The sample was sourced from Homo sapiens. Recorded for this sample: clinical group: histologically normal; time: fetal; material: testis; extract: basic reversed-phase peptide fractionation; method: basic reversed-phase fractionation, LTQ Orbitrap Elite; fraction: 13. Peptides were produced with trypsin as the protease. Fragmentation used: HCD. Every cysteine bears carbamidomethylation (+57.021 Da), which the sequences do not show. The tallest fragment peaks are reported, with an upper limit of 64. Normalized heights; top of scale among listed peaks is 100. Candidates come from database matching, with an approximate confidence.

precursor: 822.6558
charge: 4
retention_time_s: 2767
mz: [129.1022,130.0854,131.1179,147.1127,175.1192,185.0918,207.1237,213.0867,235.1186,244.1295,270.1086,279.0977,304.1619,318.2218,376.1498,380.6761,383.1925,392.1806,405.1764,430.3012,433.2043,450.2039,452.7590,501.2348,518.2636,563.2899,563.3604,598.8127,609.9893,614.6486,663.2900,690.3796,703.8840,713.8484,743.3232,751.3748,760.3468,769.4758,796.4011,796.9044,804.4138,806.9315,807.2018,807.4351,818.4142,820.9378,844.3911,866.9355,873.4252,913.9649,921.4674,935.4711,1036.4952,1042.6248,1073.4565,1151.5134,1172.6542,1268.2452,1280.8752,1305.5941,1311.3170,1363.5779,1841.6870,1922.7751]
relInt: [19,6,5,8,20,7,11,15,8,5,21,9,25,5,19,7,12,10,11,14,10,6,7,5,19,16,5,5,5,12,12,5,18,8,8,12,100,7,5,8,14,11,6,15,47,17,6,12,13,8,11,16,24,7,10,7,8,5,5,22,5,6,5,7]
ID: (+43.01)-ADFREPNAEVPRPIPHIGPDYIPTEEER [90%]
Modifications: carbamylation on the N-terminus
Elemental formula: C145H219N41O47
Calculated mass: 3286.6007 Da
Intensity explained: 57%
Taxon: Homo sapiens
Residues the ladder does not order: A1-E9, V10-I14, G18-P19, T24-E25
Peaks accounted for:
  175.1192 y1 +R
  304.1619 y2 +E
  433.2043 y3 +E
  663.2900 y5 +TE
  760.3468 y6 +P
  380.6761 y6++
  873.4252 y7 +I
  1036.4952 y8 +Y
  1151.5134 y9 +D
  1305.5941 y11 +GP
  1073.4565 b9
  818.4142 b14++
  866.9355 b15++ +P
  935.4711 b16++ +H
  751.3748 b20+++
  743.3232 y6-NH3
  185.0918 internal PD-CO
  207.1237 internal PH-CO
  213.0867 internal PD
  235.1186 internal PH
  270.1086 internal GPD
  279.0977 internal DY
  376.1498 internal PDY
  383.1925 internal IGPD
  392.1806 internal DYI